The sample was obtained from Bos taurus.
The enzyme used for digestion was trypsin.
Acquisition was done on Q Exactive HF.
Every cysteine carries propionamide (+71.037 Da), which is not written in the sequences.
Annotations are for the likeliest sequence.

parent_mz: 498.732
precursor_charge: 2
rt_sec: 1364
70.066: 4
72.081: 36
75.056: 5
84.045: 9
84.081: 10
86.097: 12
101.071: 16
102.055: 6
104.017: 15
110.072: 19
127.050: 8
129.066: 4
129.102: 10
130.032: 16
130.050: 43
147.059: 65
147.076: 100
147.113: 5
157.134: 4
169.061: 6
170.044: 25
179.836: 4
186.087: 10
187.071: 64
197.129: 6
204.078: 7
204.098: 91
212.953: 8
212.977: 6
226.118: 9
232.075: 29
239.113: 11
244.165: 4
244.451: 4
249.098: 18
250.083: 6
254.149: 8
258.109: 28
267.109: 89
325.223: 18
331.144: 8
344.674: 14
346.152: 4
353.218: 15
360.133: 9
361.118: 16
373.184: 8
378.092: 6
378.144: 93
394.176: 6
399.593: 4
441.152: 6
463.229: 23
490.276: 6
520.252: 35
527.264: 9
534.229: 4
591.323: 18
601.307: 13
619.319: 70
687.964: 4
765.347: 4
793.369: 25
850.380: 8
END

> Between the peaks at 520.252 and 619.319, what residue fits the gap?
Observed difference: 99.067. Matching residue: valine (V). Residue mass: 99.068.

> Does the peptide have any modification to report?
Nope.

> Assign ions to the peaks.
{"y1 +Q": 147.076, "y2 +G": 204.098, "y3 +C": 378.144, "y5 +GV": 534.229, "b2 +HE": 267.109, "b4 +PV": 463.229, "b5 +G": 520.252, "b6 +V": 619.319, "b7 +C": 793.369, "b8 +G": 850.380, "y1-H2O": 129.066, "y1-NH3": 130.050, "y2-H2O": 186.087, "y2-NH3": 187.071, "y3-H2O": 360.133, "y3-NH3": 361.118, "b2-H2O": 249.098, "b3-H2O": 346.152, "b6-H2O": 601.307, "a2": 239.113, "a6": 591.323, "internal-PV": 197.129, "internal-CG-CO": 204.078, "internal-CG": 232.075, "internal-PVG": 254.149, "internal-GVC": 331.144, "internal-PVGV": 353.218, "internal-PVGVC": 527.264, "imm(P)": 70.066, "imm(V)": 72.081, "imm(E-H2O)": 84.045, "imm(Q)": 101.071, "imm(E)": 102.055, "imm(H)": 110.072}

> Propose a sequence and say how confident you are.
HEPVGVCGQ [99%]